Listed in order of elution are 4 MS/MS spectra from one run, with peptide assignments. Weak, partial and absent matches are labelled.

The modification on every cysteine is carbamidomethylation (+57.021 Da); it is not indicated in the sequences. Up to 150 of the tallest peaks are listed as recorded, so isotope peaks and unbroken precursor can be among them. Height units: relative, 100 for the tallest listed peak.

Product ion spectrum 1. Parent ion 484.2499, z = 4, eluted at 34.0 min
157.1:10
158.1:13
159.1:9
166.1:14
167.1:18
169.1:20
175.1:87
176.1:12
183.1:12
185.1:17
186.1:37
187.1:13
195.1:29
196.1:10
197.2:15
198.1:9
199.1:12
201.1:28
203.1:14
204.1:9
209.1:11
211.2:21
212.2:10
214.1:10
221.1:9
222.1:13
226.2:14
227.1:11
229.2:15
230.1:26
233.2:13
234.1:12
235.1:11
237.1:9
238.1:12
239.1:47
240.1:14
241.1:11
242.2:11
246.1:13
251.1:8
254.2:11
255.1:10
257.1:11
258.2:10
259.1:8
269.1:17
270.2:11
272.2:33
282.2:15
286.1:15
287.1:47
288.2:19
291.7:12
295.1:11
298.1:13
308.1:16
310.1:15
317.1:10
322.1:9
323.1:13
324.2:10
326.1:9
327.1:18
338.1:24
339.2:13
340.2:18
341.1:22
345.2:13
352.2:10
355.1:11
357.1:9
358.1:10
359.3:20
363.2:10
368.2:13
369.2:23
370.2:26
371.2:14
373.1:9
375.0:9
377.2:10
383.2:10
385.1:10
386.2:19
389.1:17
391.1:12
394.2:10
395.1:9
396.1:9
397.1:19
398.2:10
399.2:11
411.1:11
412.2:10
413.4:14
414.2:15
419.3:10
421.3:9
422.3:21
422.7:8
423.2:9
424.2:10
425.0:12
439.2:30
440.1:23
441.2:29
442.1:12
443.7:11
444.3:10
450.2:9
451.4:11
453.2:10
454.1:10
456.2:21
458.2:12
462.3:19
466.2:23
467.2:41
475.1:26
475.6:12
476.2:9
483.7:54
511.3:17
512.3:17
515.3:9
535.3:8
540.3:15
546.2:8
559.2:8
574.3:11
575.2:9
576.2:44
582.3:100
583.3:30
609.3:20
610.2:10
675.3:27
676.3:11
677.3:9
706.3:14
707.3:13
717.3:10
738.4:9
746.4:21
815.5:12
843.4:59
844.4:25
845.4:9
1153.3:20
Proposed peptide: THMAVHPMGKPAVTHYR isolated at M+1
Match confidence: almost certain, 99%
Bond coverage: 11 of 16
Taxon: Escherichia coli
Explained peaks: 175.1 y1, 221.1 b2-H2O or b4++, 239.1 b2, 338.1 y2, 370.2 b3, 441.2 b4, 442.1 b4 iso1, 475.1 y3, 540.3 b5, 576.2 y4, 675.3 y5, 676.3 y5 iso1, 746.4 y6, 843.4 y7, 844.4 y7 iso1

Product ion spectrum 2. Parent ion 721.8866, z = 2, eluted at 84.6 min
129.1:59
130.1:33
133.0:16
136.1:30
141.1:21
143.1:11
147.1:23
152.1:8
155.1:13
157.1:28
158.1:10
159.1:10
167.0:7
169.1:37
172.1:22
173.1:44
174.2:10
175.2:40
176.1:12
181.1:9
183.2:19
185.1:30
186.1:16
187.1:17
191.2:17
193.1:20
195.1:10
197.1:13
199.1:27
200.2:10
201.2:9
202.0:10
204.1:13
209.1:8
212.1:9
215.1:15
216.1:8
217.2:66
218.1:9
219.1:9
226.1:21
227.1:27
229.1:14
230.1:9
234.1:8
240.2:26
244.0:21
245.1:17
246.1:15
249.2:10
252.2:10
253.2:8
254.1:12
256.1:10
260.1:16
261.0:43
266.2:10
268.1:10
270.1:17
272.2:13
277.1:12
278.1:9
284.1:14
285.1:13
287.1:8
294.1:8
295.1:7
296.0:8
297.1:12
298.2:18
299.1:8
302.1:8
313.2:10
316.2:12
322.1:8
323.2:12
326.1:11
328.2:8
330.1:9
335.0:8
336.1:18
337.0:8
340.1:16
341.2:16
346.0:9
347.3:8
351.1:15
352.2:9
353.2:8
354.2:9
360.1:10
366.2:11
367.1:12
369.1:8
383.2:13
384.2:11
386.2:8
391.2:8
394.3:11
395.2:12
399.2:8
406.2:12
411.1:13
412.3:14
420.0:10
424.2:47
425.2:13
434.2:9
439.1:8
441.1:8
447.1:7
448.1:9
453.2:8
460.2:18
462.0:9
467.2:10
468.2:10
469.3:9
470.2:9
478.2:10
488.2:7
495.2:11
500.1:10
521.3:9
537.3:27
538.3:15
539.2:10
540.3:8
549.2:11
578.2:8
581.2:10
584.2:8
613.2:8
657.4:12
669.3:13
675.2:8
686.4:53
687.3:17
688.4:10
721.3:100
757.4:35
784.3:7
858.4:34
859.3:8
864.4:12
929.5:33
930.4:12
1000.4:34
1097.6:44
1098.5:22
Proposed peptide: MITPAATAPELTAR
Match confidence: almost certain, 99%
Mass error: -0.9 ppm
Bond coverage: 10 of 13
Termini: one end was not made by the enzyme
Explained peaks: 157.1 y1-H2O, 175.2 y1, 217.2 a2, 227.1 b2-H2O, 229.1 y2-NH3, 245.1 b2, 246.1 y2, 328.2 b3-H2O, 347.3 y3, 460.2 y4, 686.4 y6 or b7, 757.4 y7, 858.4 y8, 859.3 y8 iso1, 929.5 y9, 930.4 y9 iso1, 1000.4 y10, 1097.6 y11, 1098.5 y11 iso1

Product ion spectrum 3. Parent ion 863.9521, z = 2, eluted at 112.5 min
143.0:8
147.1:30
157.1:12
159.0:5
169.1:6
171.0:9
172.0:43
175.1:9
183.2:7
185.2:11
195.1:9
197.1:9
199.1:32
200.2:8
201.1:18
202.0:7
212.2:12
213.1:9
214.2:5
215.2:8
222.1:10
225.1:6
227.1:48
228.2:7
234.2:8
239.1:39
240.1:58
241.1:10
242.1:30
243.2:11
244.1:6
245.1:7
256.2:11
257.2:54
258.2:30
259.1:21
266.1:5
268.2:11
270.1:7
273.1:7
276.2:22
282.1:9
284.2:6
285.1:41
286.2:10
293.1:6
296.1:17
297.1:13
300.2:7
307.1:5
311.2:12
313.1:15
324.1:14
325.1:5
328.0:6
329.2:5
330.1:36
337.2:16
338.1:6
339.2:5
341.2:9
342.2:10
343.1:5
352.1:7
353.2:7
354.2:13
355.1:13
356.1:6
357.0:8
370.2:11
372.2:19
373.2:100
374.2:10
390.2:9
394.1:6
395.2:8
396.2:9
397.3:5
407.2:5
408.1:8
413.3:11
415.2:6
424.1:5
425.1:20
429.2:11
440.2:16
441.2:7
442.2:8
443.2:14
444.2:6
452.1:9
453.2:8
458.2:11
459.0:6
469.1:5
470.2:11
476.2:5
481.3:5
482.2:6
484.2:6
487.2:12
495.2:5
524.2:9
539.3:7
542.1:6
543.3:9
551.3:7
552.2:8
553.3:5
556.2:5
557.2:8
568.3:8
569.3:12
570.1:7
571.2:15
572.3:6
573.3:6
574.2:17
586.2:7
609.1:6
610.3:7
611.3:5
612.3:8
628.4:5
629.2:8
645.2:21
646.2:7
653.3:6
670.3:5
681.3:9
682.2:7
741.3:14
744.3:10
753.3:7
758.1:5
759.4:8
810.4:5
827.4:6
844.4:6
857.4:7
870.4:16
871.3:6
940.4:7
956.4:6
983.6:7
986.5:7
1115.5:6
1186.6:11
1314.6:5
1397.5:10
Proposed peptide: (+43.01)-GAIQKAEEIVASNPEK
Match confidence: highly likely, 85%
Mass error: -0.0 ppm
Bond coverage: 14 of 15
Taxon: Escherichia coli
Explained peaks: 147.1 y1, 172.0 b2, 257.2 a3, 276.2 y2, 285.1 b3, 373.2 y3, 374.2 y3 iso1, 395.2 b4-H2O, 396.2 b4-NH3, 413.3 b4, 429.2 y8++, 470.2 y4-NH3, 487.2 y4, 524.2 b5-NH3, 556.2 y5-H2O, 557.2 y5-NH3, 574.2 y5, 612.3 b6, 628.4 y6-NH3, 645.2 y6, 646.2 y6 iso1, 741.3 b7, 744.3 y7, 857.4 y8, 870.4 b8, 871.3 b8 iso1, 983.6 b9, 986.5 y9, 1115.5 y10, 1186.6 y11

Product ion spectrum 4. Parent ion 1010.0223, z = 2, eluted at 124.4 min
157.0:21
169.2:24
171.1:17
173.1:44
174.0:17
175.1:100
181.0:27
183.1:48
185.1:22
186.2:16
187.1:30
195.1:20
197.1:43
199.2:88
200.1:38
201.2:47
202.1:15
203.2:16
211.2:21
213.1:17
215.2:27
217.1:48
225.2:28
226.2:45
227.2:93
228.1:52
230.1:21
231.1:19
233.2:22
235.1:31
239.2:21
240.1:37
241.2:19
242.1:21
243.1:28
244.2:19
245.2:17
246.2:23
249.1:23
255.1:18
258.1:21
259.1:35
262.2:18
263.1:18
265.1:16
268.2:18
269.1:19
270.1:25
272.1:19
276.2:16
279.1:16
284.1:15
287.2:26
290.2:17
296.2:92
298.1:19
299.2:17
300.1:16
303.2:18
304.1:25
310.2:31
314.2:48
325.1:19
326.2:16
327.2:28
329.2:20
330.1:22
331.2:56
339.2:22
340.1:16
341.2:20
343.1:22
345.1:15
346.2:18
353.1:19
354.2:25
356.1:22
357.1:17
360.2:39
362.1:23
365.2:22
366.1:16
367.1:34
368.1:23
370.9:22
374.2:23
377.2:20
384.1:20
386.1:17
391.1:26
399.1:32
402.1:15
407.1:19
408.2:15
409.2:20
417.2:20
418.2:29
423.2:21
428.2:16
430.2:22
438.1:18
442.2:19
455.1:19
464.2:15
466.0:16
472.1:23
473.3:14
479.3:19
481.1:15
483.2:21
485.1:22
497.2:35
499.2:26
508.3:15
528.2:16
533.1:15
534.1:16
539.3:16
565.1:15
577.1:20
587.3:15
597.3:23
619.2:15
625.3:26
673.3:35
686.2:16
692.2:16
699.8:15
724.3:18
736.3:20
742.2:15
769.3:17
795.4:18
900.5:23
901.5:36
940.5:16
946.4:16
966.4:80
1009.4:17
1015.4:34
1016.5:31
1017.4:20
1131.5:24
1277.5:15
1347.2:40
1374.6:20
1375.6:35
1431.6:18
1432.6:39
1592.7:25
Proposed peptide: LLSLCGPFDDN(+0.98)IKQLER
Match confidence: more likely than not, 65%
Not ruled out: LLSLCGPFDDNIKQLER isolated at M+1 (less likely, 15%); LLSLCGPFDDNIKQ(+0.98)LER (less likely, 5%)
Taxon: Escherichia coli
Explained peaks (top candidate): 157.0 y1-H2O, 175.1 y1, 199.2 a2, 227.2 b2, 296.2 b3-H2O, 304.1 y2, 314.2 b3, 409.2 b4-H2O, 417.2 y3, 587.3 b5, 673.3 y5, 901.5 y7, 1016.5 y8, 1017.4 y8 iso1, 1131.5 y9, 1375.6 y11, 1432.6 y12, 1592.7 y13

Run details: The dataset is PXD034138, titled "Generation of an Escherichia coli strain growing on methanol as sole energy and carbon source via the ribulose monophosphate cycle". Source species: Escherichia coli. Sample conditions: material: cells. Enzymatic digestion was performed using trypsin. The peptides were measured on Orbitrap Fusion Lumos. Expect fragment mass errors of up to 0.5 m/z.